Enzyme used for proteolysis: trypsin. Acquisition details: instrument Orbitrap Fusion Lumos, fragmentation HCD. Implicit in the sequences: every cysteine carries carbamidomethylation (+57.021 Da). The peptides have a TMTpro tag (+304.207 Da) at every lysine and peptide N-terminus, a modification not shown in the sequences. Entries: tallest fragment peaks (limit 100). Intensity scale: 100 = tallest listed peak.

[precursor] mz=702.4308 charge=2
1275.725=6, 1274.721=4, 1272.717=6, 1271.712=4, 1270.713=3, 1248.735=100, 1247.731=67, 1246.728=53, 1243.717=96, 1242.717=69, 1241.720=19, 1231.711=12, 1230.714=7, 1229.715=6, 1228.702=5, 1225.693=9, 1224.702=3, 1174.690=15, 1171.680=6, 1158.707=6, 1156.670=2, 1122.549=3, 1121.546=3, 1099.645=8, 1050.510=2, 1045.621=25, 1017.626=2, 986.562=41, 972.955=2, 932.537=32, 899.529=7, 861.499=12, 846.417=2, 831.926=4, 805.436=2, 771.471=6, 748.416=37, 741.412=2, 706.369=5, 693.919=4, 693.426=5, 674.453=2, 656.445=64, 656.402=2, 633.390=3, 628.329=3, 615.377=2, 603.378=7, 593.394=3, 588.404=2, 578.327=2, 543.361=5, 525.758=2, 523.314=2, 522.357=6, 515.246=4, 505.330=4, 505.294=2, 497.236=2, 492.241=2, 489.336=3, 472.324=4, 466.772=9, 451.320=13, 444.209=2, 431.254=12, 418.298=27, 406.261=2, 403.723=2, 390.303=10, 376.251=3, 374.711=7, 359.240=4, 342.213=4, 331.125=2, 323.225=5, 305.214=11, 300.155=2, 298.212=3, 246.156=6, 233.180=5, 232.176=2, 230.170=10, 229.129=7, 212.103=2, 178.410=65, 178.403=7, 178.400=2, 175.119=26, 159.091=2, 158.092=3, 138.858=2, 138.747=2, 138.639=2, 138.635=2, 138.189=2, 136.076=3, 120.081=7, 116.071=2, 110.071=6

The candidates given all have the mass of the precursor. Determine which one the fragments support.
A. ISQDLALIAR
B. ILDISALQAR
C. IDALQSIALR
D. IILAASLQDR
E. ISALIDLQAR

Option: A; peptide: ISQDLALIAR.

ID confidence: 99%
Matched peaks: y6+ (656.445) | y9+ (986.562) | b4+ (748.416) | b6+ (932.537) | b1+ (418.298) | y1+ (175.119) | b7+ (1045.621) | b5+ (861.499) | tag ion (305.214) | a1+ (390.303) | y2-NH3+ (229.129) | y8+ (899.529) | y2+ (246.156) | y7+ (771.471) | b8+ (1158.707) | precursor-H2O++ (693.426) | y5+ (543.361) | b2+ (505.330) | y3+ (359.240) | y3-NH3+ (342.213) | precursor-NH3++ (693.919) | y4+ (472.324) | y1-NH3+ (158.092) | b3+ (633.390) | int. LAL (298.212) | int. SQDL (444.209) | a7+ (1017.626) | b3-H2O+ (615.377) | int. DLA (300.155) | int. SQD (331.125)